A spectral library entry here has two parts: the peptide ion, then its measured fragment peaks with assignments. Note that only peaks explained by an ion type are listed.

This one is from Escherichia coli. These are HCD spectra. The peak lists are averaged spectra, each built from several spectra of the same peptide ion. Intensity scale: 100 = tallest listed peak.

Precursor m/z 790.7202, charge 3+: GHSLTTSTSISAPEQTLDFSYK
Mz 195.088 Int 16 "b2"
Mz 199.108 Int 18 "y3++"
Mz 355.161 Int 25 "internal PEQ"
Mz 544.277 Int 19 "y4"
Mz 614.298 Int 20 "y10++"
Mz 659.303 Int 20 "y5"
Mz 666.318 Int 14 "b7-H2O"
Mz 684.323 Int 21 "internal PEQTLD"
Mz 767.368 Int 13 "b8-H2O"
Mz 772.383 Int 15 "y6"
Mz 854.400 Int 33 "b9-H2O"
Mz 872.409 Int 22 "b9"
Mz 873.431 Int 27 "y7"
Mz 1001.491 Int 20 "y8"
Mz 1054.515 Int 18 "b11-H2O"
Mz 1130.537 Int 14 "y9"
Mz 1227.589 Int 100 "y10"
Mz 1385.661 Int 21 "y12"
ID confidence: high

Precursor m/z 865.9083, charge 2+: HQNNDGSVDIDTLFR
Mz 110.072 Int 100 "imm(H)"
Mz 120.081 Int 14 "imm(F)"
Mz 175.119 Int 31 "y1"
Mz 248.114 Int 16 "b2-H2O"
Mz 249.098 Int 40 "b2-NH3"
Mz 266.125 Int 88 "b2"
Mz 362.157 Int 11 "b3-H2O"
Mz 536.318 Int 52 "y4"
Mz 609.238 Int 29 "b5"
Mz 651.344 Int 17 "y5"
Mz 764.429 Int 35 "y6"
Mz 788.371 Int 18 "y14-H2O++"
Mz 797.381 Int 11 "y14++"
Mz 856.907 Int 31 "precursor-H2O++"
Mz 857.401 Int 67 "precursor-NH3++"
Mz 862.437 Int 13 "y7-NH3"
Mz 879.460 Int 30 "y7"
Mz 967.387 Int 14 "b9"
Mz 978.521 Int 13 "y8"
Mz 1122.578 Int 52 "y10"
Mz 1195.498 Int 13 "b11"
Mz 1237.600 Int 15 "y11"
Mz 1351.643 Int 19 "y12"
Mz 1448.663 Int 12 "y13-NH3"
Mz 1465.691 Int 64 "y13"
ID confidence: high